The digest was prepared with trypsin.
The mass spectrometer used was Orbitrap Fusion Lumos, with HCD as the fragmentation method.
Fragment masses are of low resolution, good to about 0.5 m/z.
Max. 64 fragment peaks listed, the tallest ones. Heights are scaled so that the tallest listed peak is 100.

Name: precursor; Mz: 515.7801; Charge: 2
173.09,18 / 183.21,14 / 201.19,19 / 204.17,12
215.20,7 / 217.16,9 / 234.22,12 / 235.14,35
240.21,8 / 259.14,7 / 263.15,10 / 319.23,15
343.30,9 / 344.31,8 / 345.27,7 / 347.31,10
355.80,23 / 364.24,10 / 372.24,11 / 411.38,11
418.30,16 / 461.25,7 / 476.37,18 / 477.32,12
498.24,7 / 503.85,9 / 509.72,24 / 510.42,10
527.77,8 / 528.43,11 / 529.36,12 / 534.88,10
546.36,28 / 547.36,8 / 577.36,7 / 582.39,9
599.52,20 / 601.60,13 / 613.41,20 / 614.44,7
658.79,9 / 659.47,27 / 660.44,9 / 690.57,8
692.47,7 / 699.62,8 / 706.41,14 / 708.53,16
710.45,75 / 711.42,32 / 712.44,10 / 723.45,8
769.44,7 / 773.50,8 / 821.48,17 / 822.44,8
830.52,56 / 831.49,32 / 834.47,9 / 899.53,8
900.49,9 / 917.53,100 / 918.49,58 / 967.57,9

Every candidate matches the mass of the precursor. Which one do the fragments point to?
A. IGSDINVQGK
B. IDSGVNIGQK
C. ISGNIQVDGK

C - ISGNIQVDGK. Counting the matched b and y ions gives 5 for A, 3 for B and 12 for C.

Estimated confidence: confident, 99%
Ions assigned:
204.17: y2
319.23: y3
418.30: y4
546.36: y5
659.47: y6
773.50: y7
830.52: y8
917.53: y9
201.19: b2
372.24: b4
613.41: b6
529.36: y5-NH3
899.53: y9-H2O
900.49: y9-NH3
183.21: b2-H2O
240.21: b3-H2O
173.09: a2
547.36: y5 13C
614.44: b6 13C
660.44: y6 13C
831.49: y8 13C
918.49: y9 13C